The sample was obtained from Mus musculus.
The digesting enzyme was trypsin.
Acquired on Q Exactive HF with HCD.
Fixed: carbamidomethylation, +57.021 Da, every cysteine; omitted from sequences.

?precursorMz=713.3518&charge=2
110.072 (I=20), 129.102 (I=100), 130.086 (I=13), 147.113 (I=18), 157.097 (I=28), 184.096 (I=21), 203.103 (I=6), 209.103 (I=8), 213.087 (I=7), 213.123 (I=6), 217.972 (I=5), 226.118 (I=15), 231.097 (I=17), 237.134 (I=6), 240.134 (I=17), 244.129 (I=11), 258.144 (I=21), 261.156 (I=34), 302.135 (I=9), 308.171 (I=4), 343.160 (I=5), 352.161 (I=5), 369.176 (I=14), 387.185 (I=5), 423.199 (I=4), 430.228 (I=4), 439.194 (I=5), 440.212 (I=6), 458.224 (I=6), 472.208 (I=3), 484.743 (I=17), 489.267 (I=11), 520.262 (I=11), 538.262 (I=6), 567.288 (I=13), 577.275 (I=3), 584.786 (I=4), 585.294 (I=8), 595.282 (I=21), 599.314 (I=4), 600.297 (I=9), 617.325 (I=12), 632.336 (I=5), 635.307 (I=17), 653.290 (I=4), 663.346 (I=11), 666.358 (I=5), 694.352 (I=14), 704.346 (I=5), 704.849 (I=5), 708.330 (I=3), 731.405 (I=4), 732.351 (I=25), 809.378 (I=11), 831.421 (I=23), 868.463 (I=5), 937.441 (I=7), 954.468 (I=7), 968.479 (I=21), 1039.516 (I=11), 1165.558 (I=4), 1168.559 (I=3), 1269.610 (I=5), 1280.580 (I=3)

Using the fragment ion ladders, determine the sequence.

Given a precursor m/z of 713.3518 and a charge of 2+, the neutral mass equals 1424.689 Da.

Series: y; read from: C-terminus; start: water plus a proton (19.018):
y1 147.113: +128.095 = K
y2 261.156: +114.043 = N
y? 489.267: +228.111 = a mass that would fit D + L/I, or E + V, or M + P
y? 617.325: +128.058 = Q
y? 732.351: +115.026 = D
y? 831.421: +99.070 = V
y? 968.479: +137.058 = H
y? 1039.516: +71.037 = A
y? 1168.559: +129.043 = E
y? 1269.610: +101.051 = T
How far from the last y ion to MH+? 156.09 = a mass that would fit R, or G + V

b series, reading in from the N-terminus, initial value a proton (1.007):
b? 157.097: +156.090 = a mass that would fit R, or G + V
b? 258.144: +101.047 = T
b? 387.185: +129.041 = E
b? 458.224: +71.039 = A
b? 595.282: +137.058 = H
b? 694.352: +99.070 = V
b? 809.378: +115.026 = D
b? 937.441: +128.063 = Q
b? 1165.558: +228.117 = a mass that would fit D + L/I, or E + V
Delta mass, final b ion to full peptide (MH+ minus water): 242.13 = a mass that would fit E + L/I, or K + N

The steps fix (156.090 Da)TEAHVDQ(228.117 Da)NK, where a mass stands for residues that they leave open.

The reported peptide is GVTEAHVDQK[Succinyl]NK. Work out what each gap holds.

GV weighs 156.090, for the gap of 156.090.
K[Succinyl] weighs 228.111, for the gap of 228.117.
The whole peptide comes to 1424.690 Da, against 1424.689 measured.

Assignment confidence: secure, 99%
Annotated peaks: imm. H (110.072); a2 (129.102); y1-17 (130.086); y1 (147.113); b2 (157.097); internal-TE-28 (203.103); internal-AH (209.103); internal-TE-18 (213.087); internal-TE (231.097); internal-HV (237.134); b3-18 (240.134); y2-17 (244.129); b3 (258.144); y2 (261.156); internal-TEA (302.135); internal-AHV (308.171); internal-K[Succinyl]N (343.160); internal-HVD (352.161); b4-18 (369.176); b4 (387.185); internal-AHVD (423.199); a5 (430.228); internal-TEAH (439.194); b5-18 (440.212); b5 (458.224); y7^2 (484.743); y3 (489.267); y8^2 (520.262); a6 (567.288); b6-18 (577.275); y9^2 (584.786); b6 (595.282); y4-18 (599.314); y4-17 (600.297); y4 (617.325); y10^2 (635.307); a7 (666.358); b7 (694.352); precursor-18^2 (704.346); precursor-18^2 iso1 (704.849); y5 (732.351); b8 (809.378); y6 (831.421); b9 (937.441); y7 (968.479); y8 (1039.516); b10 (1165.558); y9 (1168.559); y10 (1269.610)